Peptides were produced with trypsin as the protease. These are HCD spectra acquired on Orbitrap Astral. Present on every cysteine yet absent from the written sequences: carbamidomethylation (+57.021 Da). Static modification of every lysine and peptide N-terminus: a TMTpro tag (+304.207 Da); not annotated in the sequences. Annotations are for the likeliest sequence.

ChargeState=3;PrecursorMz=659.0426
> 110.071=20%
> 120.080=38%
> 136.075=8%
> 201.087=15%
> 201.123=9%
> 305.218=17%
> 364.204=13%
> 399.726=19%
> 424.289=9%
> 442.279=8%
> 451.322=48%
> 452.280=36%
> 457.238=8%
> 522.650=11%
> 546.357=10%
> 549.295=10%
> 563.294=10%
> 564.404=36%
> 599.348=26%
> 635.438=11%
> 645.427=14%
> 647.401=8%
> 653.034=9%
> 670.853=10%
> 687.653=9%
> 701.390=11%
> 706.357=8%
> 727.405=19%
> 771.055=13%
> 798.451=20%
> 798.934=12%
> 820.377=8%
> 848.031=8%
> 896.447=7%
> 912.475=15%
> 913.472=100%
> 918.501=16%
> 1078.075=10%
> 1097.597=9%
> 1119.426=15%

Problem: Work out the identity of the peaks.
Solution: y1 451.322, y2 564.404, y3 635.438, b1 452.280, b2 599.348, b3 727.405, b4 798.451, b5 913.472, b7 1097.597, b5-NH3 896.447, a1 424.289, prec-H2O^3 653.034, internal AE 201.087, imm. F 120.080

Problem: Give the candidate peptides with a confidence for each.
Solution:
* FFQADIAENALK: 0.99

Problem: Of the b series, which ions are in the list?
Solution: b1, b2, b3, b4, b5 and b7.

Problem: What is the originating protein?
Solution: Arginine-hydroxylase NDUFAF5, mitochondrial (NDUFAF5, Q5TEU4), residues 115 to 126.